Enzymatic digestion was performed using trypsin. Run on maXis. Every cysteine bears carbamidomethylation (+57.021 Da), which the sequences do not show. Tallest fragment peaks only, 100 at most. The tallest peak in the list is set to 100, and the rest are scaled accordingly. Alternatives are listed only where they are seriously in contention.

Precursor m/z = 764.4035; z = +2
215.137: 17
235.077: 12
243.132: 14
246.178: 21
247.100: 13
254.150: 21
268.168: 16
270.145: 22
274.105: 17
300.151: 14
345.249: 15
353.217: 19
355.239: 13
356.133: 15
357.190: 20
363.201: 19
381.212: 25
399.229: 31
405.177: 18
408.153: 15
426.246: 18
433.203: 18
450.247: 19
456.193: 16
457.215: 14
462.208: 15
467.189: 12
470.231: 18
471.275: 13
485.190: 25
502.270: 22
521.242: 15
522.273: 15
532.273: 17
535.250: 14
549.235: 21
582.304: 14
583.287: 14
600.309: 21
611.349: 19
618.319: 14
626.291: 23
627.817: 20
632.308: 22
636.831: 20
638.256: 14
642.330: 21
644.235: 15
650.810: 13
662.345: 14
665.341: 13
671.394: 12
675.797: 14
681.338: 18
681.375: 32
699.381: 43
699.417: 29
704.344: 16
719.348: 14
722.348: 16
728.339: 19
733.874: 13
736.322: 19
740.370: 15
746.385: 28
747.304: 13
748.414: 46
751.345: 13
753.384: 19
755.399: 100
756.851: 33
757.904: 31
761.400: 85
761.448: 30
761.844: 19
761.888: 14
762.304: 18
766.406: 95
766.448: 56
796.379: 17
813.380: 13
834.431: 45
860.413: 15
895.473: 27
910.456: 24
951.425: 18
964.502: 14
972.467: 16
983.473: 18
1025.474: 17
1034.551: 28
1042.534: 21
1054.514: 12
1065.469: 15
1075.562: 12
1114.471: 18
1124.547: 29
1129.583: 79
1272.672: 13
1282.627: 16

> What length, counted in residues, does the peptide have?
Its length is 13 residues.

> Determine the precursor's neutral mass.
Computed: 1526.792 Da. Method: (m/z − 1.00728) × 2.

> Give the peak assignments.
246.178 -> y2 | 345.249 -> y3 | 611.349 -> y5 | 748.414 -> y6 | 895.473 -> y7 | 1042.534 -> y8 | 1129.583 -> y9 | 243.132 -> b2 | 300.151 -> b3 | 399.229 -> b4 | 1054.514 -> b9 | 1282.627 -> b11 | 381.212 -> b4-H2O | 215.137 -> a2 | 755.399 -> parent-H2O(2+)

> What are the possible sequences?
1) ELGVSFFHHEVVK, high, 99%

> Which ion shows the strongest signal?
You are looking at parent-H2O(2+) at m/z 755.399, which corresponds to the whole peptide after loss of water.

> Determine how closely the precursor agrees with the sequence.
Since the calculated m/z is 764.4014, the error works out to +2.8 ppm.

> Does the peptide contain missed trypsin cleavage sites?
No, none.